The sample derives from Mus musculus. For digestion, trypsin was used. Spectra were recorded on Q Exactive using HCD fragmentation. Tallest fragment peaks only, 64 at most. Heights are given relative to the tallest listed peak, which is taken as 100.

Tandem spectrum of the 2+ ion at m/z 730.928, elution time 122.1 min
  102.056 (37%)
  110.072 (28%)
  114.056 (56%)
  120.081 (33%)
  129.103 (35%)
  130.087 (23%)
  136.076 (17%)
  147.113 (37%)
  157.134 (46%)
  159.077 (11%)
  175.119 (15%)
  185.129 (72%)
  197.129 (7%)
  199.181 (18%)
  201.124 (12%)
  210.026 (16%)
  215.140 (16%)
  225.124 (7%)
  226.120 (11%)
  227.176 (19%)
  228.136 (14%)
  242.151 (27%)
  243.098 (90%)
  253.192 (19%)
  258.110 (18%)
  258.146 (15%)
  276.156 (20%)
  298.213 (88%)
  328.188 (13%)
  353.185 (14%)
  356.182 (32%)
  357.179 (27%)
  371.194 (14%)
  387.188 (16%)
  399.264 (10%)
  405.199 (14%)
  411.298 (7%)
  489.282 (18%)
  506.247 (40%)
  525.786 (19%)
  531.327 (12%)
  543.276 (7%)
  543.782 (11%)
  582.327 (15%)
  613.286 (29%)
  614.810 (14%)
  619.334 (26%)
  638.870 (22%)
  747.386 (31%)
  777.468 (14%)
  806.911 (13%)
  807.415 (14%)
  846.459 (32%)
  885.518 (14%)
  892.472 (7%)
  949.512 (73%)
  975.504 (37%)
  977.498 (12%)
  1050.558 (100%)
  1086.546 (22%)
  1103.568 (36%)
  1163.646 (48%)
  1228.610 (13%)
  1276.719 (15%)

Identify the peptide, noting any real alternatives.
ALLLTGDFVQAGKK (99%)

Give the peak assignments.
imm(F) 120.081, y1-H2O 129.103, y1-NH3 130.087, y1 147.113, a2 157.134, b2 185.129, b3 298.213, int LTGD 387.188, b4 411.298, y10++ 525.786, y5 531.327, y11++ 582.327, y12++ 638.870, y7 777.468, y9 949.512, y10 1050.558, y11 1163.646, y12 1276.719

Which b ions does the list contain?
b2, b3 and b4.

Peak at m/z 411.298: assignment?
m/z 411.298 corresponds to b4, i.e. the first 4 residues (ALLL), charge 1+.

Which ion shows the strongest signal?
It is y10 at m/z 1050.558: the last 10 residues (TGDFVQAGKK), charge 1+.

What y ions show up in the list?
y1, y5, y7, y9, y10, y11 and y12.